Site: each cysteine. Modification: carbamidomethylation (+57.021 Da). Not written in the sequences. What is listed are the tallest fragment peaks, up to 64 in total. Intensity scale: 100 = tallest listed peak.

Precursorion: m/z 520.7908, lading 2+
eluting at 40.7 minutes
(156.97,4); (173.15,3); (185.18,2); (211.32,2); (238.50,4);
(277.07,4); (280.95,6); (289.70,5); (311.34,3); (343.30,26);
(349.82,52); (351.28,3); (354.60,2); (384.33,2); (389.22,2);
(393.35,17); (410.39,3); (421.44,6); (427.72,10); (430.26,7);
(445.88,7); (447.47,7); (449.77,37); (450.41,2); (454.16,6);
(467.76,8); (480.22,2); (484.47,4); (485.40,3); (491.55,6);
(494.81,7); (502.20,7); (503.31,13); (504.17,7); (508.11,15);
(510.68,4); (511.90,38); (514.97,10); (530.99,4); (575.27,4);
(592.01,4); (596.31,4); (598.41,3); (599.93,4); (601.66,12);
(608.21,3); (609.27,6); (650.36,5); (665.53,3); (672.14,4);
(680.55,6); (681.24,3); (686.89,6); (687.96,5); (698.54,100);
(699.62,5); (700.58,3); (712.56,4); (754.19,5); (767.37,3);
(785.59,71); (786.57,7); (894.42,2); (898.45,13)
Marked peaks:
601.66: y5
698.54: y6 +P
349.82: y6²⁺
785.59: y7 +S
393.35: y7²⁺
898.45: y8 +I
449.77: y8²⁺
343.30: b4
650.36: b7 +PPL
680.55: y6-H2O
511.90: p-H2O²⁺
699.62: y6 iso1
786.57: y7 iso1
ID: AAISPPLTDR
Assignment confidence: 99%
Precursor error: +0.8 ppm | Cleavages seen: 5 of 9 | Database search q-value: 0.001 | Measured neutral mass: 1039.567 Da | Order not shown by the fragments: P6-L7, T8-R10

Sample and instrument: The material is from Oncorhynchus mykiss. Eggs bead-pulverized in 1% SDS; 100 µg protein run briefly into SDS-PAGE, lanes cut, reduced, alkylated, trypsin in-gel digested; nanoLC C18 60 min gradient, Orbitrap top-4 data-dependent acquisition. Sample details: material: egg; extract: 1% SDS lysate, in-gel trypsin digest. Cleaved with trypsin. Fragmentation was carried out by CID, with LTQ Orbitrap Elite as the instrument. The fragment scans are low resolution (about ±0.5 m/z).